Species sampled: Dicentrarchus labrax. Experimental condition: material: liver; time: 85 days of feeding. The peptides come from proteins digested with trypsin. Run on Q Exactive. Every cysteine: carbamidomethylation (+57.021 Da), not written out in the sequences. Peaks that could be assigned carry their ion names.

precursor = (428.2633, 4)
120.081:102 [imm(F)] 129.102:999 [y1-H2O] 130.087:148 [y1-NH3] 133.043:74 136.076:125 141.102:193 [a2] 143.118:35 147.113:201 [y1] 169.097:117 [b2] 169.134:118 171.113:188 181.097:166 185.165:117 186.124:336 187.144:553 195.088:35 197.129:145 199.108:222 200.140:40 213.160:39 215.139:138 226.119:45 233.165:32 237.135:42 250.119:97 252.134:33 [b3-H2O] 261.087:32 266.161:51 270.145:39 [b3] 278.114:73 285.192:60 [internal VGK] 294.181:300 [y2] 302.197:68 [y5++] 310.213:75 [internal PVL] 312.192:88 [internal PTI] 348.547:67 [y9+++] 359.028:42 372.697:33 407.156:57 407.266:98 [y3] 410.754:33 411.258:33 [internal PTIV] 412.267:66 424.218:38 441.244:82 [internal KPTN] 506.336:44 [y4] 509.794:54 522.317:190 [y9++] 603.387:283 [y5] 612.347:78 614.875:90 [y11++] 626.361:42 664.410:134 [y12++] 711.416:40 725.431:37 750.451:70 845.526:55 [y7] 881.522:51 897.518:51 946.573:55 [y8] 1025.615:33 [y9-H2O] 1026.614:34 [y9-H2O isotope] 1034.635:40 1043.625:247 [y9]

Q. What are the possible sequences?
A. APTIVGKPTNKPVLFK
How sure: confident, 99%

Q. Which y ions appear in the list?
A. y1, y2, y3, y4, y5, y7, y8, y9, y11 and y12.